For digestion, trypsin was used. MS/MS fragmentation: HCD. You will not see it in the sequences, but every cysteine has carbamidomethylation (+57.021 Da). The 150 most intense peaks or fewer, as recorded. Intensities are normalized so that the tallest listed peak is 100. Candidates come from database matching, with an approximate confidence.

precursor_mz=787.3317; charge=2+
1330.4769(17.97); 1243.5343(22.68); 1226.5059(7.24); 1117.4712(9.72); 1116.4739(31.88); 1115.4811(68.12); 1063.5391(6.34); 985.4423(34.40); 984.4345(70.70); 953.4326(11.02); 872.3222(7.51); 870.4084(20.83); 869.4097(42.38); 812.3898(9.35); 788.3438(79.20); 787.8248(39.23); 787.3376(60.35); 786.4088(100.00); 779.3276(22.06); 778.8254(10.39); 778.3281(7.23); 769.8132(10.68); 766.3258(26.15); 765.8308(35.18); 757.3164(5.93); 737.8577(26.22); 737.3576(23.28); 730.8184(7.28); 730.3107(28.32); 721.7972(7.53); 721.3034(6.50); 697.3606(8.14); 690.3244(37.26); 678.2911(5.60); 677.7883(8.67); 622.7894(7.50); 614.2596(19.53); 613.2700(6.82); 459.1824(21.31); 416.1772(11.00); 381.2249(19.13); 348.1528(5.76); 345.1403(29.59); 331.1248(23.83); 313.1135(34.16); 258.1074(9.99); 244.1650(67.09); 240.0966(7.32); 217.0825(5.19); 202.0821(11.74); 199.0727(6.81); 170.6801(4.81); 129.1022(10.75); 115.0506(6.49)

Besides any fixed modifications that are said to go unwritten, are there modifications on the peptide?
Yes, carbamylation on the N-terminus.

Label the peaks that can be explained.
- 244.1650: y2 +PK
- 381.2249: y3 +H
- 697.3606: y6 +NTT
- 812.3898: y7 +D
- 869.4097: y8 +G
- 984.4345: y9 +D
- 1115.4811: y10 +M
- 1243.5343: y11 +Q
- 730.3107: y13 2+ +SE
- 115.0506: b1 +(+43.01)-A
- 202.0821: b2 +S
- 331.1248: b3 +E
- 459.1824: b4 +Q
- 129.1022: y1-H2O
- 1226.5059: y11-NH3
- 613.2700: y11-H2O 2+
- 677.7883: y12-H2O 2+
- 721.3034: y13-H2O 2+
- 721.7972: y13-NH3 2+
- 313.1135: b3-H2O
- 778.3281: p-H2O 2+
- 778.8254: p-NH3 2+
- 199.0727: int. SE-H2O
- 217.0825: int. SE
- 240.0966: int. EQ-H2O
- 258.1074: int. EQ
- 345.1403: int. SEQ
- 678.2911: y12-H2O 2+ M+1
- 730.8184: y13 2+ M+1
- 870.4084: y8 M+1
- 985.4423: y9 M+1

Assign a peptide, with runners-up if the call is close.
(+43.01)-ASEQMDGDNTTHPK
Reliability: firm